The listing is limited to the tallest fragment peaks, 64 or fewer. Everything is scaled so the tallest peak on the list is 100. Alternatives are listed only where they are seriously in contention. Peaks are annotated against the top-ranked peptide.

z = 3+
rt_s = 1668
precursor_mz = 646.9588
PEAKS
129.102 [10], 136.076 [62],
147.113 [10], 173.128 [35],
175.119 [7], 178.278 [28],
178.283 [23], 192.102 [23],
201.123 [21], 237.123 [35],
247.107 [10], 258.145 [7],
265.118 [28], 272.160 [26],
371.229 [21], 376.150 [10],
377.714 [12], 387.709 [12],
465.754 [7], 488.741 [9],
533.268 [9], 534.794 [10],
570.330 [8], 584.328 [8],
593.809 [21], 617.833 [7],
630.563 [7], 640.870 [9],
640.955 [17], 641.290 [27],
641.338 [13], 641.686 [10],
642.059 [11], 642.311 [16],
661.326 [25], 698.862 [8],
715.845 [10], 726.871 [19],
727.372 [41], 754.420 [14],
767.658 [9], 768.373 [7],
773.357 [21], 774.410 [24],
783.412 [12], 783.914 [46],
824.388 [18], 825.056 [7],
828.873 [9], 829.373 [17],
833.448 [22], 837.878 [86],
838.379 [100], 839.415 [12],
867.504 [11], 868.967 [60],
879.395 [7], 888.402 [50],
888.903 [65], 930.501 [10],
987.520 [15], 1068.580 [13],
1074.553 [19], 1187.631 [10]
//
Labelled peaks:
129.102: y1-H2O
136.076: immonium Y
147.113: y1
237.123: a2
247.107: b2-H2O
258.145: y2-H2O
265.118: b2
376.150: b3-H2O
488.741: y8^2
593.809: y10^2
640.955: precursor-H2O^3
641.290: precursor-H2O^3 iso1
715.845: y12^2
768.373: y6
773.357: y13^2
828.873: y14-H2O^2
829.373: y14-H2O^2 iso1
837.878: y14^2
838.379: y14^2 iso1
839.415: y7
879.395: y15-H2O^2
888.402: y15^2
888.903: y15^2 iso1
Ranking:
1. YTEDDEPLHATEYVEK: confident, 99%
Mods: none | Formula: C85H123N19O33 | Monoisotopic mass: 1937.8531 Da | Mass error: +0.8 ppm | Backbone bonds with an ion: 9 of 15 | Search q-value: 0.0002

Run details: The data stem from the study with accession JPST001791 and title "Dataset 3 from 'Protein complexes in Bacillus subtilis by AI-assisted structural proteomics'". Sample organism: Bacillus subtilis subsp. subtilis str. 168. Sample conditions: strain: 168; material: cells, soluble proteome; treatment: in-cell crosslinking with DSSO; extract: crosslinked peptides enriched by cation exchange and size exclusion chromatography. Peptides were produced with trypsin as the protease. Instrument of acquisition: Orbitrap Fusion Lumos.